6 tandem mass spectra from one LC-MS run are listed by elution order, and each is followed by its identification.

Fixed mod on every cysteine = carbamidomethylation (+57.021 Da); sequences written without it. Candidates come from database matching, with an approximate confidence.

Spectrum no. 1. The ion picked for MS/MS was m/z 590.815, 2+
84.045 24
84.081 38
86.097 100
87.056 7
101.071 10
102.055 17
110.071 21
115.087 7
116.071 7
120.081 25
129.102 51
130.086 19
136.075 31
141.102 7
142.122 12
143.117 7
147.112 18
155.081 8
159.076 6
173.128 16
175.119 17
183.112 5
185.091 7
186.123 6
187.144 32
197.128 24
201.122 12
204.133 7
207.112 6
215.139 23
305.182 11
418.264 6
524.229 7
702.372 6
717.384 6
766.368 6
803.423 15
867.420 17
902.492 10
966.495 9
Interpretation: ITVTNSM(ox)LGTK
Assignment confidence: secure, 98%
Chemical formula: C49H89N13O18S | Species: Phaeodactylum tricornutum
Peak labels:
86.10  L/I immonium
129.10  y(1)-H2O
84.08  K-NH3 immonium
187.14  a(2)
197.13  b(2)-H2O
215.14  b(2)
130.09  y(1)-NH3
147.11  y(1)
867.42  y(8)
173.13  int TV-CO
803.42  y(8)-CH4SO
201.12  int TV
305.18  y(3)
902.49  y(9)-CH4SO
966.50  y(9)
87.06  N immonium
766.37  y(7)
418.26  y(4)
159.08  int GT
702.37  y(7)-CH4SO
183.11  int TV-H2O

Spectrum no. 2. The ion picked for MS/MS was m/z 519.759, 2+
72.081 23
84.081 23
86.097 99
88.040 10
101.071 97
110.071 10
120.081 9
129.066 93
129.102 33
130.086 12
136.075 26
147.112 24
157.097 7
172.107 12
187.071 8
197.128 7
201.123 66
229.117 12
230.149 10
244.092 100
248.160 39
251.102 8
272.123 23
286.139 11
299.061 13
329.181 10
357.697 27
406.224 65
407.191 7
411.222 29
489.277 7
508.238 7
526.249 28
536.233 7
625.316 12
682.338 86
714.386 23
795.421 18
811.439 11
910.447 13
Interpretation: GADLGVDYTK
Assignment confidence: secure, 99%
Chemical formula: C45H71N11O17 | Species: Phaeodactylum tricornutum
Peak labels:
244.09  b(3)
86.10  L/I immonium
101.07  a(2)
129.07  b(2)
682.34  y(6)
201.12  int DL-CO
248.16  y(2)
129.10  y(1)-H2O
411.22  y(3)
526.25  y(4)
136.08  Y immonium
147.11  y(1)
272.12  int GVD
72.08  V immonium
84.08  K-NH3 immonium
795.42  y(7)
910.45  y(8)
229.12  int DL
130.09  y(1)-NH3
625.32  y(5)
286.14  int DLG
88.04  D immonium
230.15  y(2)-H2O
187.07  int AD
157.10  int GV
508.24  y(4)-H2O

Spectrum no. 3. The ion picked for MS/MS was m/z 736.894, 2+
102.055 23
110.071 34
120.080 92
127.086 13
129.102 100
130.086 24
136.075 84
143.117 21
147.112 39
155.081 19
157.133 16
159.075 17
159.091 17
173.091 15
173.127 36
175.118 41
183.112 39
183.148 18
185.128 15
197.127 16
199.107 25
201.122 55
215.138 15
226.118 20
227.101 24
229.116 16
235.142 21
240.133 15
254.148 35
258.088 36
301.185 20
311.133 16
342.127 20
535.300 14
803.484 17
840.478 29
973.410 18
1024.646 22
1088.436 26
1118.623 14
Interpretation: AGPEDSIETSILLK
Assignment confidence: probable, 90%
Chemical formula: C64H109N15O24 | Species: Phaeodactylum tricornutum
Peak labels:
129.10  y(1)-H2O
147.11  y(1)
130.09  y(1)-NH3
102.06  E immonium
226.12  b(3)
803.48  y(7)
1118.62  y(10)

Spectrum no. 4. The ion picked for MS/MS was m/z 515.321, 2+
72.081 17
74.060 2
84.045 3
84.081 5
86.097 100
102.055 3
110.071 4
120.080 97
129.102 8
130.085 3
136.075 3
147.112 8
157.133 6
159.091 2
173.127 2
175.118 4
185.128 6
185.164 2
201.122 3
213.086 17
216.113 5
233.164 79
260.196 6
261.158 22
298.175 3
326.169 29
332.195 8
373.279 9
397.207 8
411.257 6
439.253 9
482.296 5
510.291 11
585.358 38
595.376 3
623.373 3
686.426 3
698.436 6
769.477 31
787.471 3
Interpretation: FIALPDLLK
Assignment confidence: secure, 99%
Chemical formula: C51H84N10O12 | Species: Phaeodactylum tricornutum
Peak labels:
86.10  L/I immonium
120.08  F immonium
233.16  a(2)
585.36  y(5)
769.48  y(7)
326.17  int LPD
261.16  b(2)
213.09  int PD
439.25  int LPDL
373.28  y(3)
332.20  b(3)
397.21  int ALPD
147.11  y(1)
129.10  y(1)-H2O
260.20  y(2)
698.44  y(6)
157.13  int IA-CO
185.13  int IA
84.08  K-NH3 immonium
130.09  y(1)-NH3

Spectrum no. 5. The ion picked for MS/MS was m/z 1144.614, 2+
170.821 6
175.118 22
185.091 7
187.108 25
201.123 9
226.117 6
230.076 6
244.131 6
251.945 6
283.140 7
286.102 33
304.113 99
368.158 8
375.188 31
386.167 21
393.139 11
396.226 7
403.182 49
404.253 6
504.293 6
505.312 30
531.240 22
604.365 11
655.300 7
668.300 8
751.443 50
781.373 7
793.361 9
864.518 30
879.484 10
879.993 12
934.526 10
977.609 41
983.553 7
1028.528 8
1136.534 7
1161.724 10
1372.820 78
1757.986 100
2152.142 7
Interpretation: STDVQPSSNPNAILIFVTGSIK
Assignment confidence: probable, 90%
Chemical formula: C101H166N26O34 | Species: Phaeodactylum tricornutum
Peak labels:
1757.99  y(17)
304.11  b(3)
1372.82  y(13)
751.44  y(7)
403.18  b(4)
977.61  y(9)
286.10  b(3)-H2O
375.19  a(4)
864.52  y(8)
531.24  b(5)
386.17  int PSSN
879.99  y(17)^2+i
604.37  y(6)
1161.72  y(11)
879.48  y(17)^2
934.53  y(18)-H2O^2
201.12  int VT
396.23  int PNAI
283.14  int PNA
185.09  int PS
226.12  int QP
404.25  y(4)

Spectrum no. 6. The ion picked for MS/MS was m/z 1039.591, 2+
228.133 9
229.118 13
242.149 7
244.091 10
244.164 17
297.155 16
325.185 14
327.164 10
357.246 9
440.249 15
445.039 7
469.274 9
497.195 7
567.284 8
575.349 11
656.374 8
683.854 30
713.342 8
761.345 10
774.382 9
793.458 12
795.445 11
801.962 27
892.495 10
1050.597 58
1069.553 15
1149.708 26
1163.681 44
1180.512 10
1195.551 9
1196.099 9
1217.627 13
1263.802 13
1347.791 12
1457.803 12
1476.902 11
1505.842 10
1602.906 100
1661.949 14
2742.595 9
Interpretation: VAFGTPGTALLGTTLGVLFSR
Assignment confidence: probable, 90%
Chemical formula: C96H156N24O27 | Species: Phaeodactylum tricornutum
Peak labels:
1602.91  y(16)
1050.60  y(10)
1163.68  y(11)
801.96  y(16)^2
440.25  int PGTAL
1347.79  y(13)
793.46  y(16)-NH3^2
1457.80  b(16)
327.16  int PGTA
1505.84  y(15)

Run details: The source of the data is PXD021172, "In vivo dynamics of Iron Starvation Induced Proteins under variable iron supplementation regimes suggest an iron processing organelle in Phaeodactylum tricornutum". Source species: Phaeodactylum tricornutum. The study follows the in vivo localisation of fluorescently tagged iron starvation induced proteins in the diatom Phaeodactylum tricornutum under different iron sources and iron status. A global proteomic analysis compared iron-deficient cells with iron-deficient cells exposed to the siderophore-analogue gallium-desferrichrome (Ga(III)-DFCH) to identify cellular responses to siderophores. The sample: material: cells. Proteolysis: trypsin. What were the spectra measured on? Q Exactive Plus.